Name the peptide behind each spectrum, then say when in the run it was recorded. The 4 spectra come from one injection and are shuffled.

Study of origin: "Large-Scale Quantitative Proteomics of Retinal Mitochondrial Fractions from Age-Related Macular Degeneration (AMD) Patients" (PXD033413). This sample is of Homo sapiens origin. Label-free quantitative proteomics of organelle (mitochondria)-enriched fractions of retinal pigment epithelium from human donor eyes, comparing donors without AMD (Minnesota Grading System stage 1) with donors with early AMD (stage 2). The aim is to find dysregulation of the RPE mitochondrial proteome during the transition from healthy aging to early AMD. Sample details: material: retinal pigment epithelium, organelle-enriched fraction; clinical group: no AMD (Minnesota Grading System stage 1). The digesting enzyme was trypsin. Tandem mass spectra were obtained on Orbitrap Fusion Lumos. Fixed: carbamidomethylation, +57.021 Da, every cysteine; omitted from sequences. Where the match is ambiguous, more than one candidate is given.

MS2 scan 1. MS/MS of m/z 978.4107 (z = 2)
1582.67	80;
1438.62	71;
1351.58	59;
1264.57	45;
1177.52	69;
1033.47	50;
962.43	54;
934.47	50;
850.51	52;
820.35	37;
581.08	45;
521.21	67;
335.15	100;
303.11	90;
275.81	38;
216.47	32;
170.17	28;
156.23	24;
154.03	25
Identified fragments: 335.15 y2, 521.21 y4, 820.35 y7, 962.43 y9, 1033.47 y10, 1177.52 y12, 1264.57 y13, 1351.58 y14, 1438.62 y15, 1582.67 y17, 303.11 b3
Top candidate: CAAAGSSSSGSAAAALDADCR
Assignment confidence: confident, 99%
tR = 32.4 min

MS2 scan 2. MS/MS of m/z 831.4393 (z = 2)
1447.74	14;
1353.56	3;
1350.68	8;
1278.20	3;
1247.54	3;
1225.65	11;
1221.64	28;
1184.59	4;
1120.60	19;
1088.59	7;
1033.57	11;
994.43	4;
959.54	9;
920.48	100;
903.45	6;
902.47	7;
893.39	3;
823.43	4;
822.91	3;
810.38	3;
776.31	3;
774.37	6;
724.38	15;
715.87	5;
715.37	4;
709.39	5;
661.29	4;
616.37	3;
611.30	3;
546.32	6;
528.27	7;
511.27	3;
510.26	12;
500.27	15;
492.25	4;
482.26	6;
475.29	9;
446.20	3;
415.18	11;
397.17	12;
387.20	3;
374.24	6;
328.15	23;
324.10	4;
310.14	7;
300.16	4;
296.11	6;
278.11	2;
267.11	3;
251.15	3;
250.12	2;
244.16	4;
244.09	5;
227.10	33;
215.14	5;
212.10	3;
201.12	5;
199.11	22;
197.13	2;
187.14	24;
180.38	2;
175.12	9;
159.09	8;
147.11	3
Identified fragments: 147.11 y1, 374.24 y3, 475.29 y4, 546.32 y5, 709.39 y6, 823.43 y7, 920.48 y8, 1033.57 y9, 1120.60 y10, 1221.64 y11, 1350.68 y12, 1447.74 y13, 724.38 y13(2+), 215.14 b2, 902.47 y8-H2O, 903.45 y8-NH3, 715.37 y13-H2O(2+), 715.87 y13-NH3(2+), 197.13 b2-H2O, 611.30 b6-H2O, 187.14 a2, 199.11 PE-CO internal, 201.12 SL internal, 212.10 PN internal, 227.10 PE internal, 250.12 NY-CO internal, 278.11 NY internal, 310.14 PET-H2O internal, 328.15 PET internal, 415.18 PETS internal, 446.20 PNYA internal, 528.27 PETSL internal, 661.29 PNYATN internal
Top candidate: TLPETSLPNYATNLK
Assignment confidence: confident, 99%
tR = 79.3 min

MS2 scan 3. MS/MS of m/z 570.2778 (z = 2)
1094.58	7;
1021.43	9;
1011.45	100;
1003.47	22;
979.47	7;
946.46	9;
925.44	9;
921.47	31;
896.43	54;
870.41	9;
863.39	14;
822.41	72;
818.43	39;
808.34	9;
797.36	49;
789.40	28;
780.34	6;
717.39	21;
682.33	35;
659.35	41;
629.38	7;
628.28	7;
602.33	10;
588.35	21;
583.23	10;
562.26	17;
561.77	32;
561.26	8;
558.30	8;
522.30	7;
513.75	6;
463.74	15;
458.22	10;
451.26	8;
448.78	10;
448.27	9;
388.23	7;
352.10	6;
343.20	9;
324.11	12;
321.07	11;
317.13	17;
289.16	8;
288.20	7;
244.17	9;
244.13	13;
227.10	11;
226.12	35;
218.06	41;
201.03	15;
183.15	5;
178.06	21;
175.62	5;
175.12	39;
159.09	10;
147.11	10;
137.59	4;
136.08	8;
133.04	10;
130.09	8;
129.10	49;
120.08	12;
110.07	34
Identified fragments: 175.12 y1, 288.20 y2, 522.30 y4, 682.33 y5, 797.36 y6, 896.43 y7, 1011.45 y8, 244.13 b2, 343.20 b3, 458.22 b4, 780.34 y6-NH3, 226.12 b2-H2O, 227.10 b2-NH3, 561.77 prec-NH3(2+), 133.04 imm C(cam), 136.08 imm Y
Top candidate: KDVDCAYLR
Assignment confidence: confident, 99%
Apparently also in the isolation window: GCVYGQEAVR (2+), giving 218.06 b2, 317.13 b3, 602.33 y5, 659.35 y6, 822.41 y7, 921.47 y8
tR = 27.2 min

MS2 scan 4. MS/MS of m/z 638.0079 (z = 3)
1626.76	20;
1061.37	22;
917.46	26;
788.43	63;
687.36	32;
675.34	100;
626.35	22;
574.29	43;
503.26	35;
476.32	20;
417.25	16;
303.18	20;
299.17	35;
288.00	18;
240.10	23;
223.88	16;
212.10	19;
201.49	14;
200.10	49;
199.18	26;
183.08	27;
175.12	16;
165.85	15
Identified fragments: 175.12 y1, 303.18 y2, 503.26 y4, 574.29 y5, 675.34 y6, 788.43 y7, 917.46 y8, 200.10 b2, 299.17 b3, 626.35 b6, 183.08 b2-NH3
Top candidate: AQVVDLLQQELTAAEQR
Assignment confidence: confident, 99%
tR = 129.8 min